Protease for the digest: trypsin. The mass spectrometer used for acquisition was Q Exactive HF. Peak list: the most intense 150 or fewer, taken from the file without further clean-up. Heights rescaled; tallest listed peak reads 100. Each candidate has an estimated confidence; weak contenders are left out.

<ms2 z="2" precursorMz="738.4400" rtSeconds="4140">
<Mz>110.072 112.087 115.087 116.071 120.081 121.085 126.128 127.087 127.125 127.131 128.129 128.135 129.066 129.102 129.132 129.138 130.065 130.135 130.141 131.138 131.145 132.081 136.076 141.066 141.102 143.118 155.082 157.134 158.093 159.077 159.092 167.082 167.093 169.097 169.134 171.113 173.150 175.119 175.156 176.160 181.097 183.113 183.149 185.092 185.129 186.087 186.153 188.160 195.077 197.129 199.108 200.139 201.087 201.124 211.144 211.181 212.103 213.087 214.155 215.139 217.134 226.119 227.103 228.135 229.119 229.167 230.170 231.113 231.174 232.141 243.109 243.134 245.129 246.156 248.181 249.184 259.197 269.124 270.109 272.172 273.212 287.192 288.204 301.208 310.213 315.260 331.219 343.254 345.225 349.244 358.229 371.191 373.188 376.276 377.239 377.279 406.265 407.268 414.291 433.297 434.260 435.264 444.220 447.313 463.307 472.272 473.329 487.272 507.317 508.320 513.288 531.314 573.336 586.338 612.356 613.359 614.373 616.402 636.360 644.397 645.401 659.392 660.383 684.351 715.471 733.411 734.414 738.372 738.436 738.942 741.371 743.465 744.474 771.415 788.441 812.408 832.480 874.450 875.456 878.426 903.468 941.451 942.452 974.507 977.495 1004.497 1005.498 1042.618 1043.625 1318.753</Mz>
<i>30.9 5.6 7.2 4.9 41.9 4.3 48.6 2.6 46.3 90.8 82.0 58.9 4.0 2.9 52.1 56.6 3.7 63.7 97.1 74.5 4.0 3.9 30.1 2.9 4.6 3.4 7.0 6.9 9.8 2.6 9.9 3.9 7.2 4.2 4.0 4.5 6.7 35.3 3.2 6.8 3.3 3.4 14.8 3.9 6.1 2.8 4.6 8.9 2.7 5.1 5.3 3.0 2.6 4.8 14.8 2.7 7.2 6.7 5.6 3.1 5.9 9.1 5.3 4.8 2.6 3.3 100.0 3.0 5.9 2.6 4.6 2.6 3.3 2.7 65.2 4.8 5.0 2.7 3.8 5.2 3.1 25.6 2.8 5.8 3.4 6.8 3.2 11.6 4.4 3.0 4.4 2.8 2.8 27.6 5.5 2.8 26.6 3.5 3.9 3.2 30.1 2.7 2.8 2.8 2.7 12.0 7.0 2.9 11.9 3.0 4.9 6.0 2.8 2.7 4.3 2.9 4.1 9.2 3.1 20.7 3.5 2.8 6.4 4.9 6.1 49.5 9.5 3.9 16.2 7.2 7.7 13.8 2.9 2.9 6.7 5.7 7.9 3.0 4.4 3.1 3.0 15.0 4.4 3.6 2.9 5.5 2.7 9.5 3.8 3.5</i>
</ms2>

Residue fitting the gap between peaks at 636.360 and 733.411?
The distance between the peaks is 97.051, which fits the residue mass of proline (P), 97.053.

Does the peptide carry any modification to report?
Yes. Reportable: a TMT 6/10/11-plex tag on the N-terminus and a TMT 6/10/11-plex tag on K9.

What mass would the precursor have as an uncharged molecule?
A neutral mass of 1474.865 Da follows from (m/z − 1.00728) × 2.

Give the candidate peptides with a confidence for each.
(+229.16)-GFPIVPEMK(+229.16)
Assignment confidence: 99%
Also possible: none found

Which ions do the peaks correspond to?
tag ion (230.170); tag reporter (130.141); tag reporter (127.131); tag reporter (128.129); tag reporter (131.138); tag reporter (130.135); tag reporter (128.135); tag reporter (129.138); tag reporter (129.132); y4 (733.411); tag reporter (126.128); tag reporter (127.125); imm. F (120.081); b2 (434.260); y1 (376.276); a2 (406.265); b1 (287.192); b4 (644.397); p^2 (738.436); b5 (743.465); y2 (507.317); y7 (1042.618); y4 M+1 (734.414); a4 (616.402); y5 (832.480); p^2 M+1 (738.942); a5 (715.471); b3 (531.314); tag ion M+1 (231.174); a1 (259.197); imm. F M+1 (121.085); tag reporter (131.145); y7 M+1 (1043.625); internal PIVP (407.268); b4 M+1 (645.401); internal PIV (310.213); y3 (636.360); y2 M+1 (508.320); b5 M+1 (744.474); y1 M+1 (377.279); y8-H2O^2 (586.338); b2 M+1 (435.264)

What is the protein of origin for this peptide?
Uncharacterized protein (Synpcc7942_0964, Q31PM5), residues 140 to 148.